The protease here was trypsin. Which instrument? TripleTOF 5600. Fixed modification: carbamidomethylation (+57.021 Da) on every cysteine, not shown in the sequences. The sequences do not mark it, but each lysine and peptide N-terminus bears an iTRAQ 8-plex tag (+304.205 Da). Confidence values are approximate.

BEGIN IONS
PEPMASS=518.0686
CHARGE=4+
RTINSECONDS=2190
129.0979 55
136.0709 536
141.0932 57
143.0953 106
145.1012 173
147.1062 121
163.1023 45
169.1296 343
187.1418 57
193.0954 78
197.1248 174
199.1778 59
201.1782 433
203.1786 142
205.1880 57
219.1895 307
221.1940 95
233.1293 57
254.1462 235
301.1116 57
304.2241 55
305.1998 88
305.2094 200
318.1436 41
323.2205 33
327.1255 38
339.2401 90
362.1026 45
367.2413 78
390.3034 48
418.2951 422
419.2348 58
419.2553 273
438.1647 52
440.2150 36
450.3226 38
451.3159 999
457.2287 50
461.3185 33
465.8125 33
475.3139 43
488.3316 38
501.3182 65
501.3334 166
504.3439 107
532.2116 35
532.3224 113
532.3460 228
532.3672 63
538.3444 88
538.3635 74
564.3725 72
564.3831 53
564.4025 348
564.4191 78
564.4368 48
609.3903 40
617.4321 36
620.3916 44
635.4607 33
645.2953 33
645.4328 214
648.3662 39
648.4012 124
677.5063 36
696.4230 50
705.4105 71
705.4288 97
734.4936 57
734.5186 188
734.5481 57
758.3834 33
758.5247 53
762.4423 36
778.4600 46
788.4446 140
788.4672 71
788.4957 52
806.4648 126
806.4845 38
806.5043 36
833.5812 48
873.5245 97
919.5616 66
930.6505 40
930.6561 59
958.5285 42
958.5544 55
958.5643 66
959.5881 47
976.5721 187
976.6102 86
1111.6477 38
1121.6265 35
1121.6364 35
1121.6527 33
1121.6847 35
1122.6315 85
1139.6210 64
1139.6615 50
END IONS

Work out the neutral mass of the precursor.
2068.245 Da, which is the difference m/z − 1.00728 multiplied by 4.

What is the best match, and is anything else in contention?
* LTEGTLGYPVGLIK: almost certain

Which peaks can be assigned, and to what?
GYP internal (318.1436), y3++ (339.2401), a1 (390.3034), b1 (418.2951), y1 (451.3159), y6++ (465.8125), b2-H2O (501.3334), y2 (564.4025), a3 (620.3916), b4 (705.4105), y4 (734.5186), a5 (778.4600), b5-H2O (788.4446), b5 (806.4648), y5 (833.5812), b7-H2O (958.5544), b7 (976.5721), b8-H2O (1121.6265), b8 (1139.6210)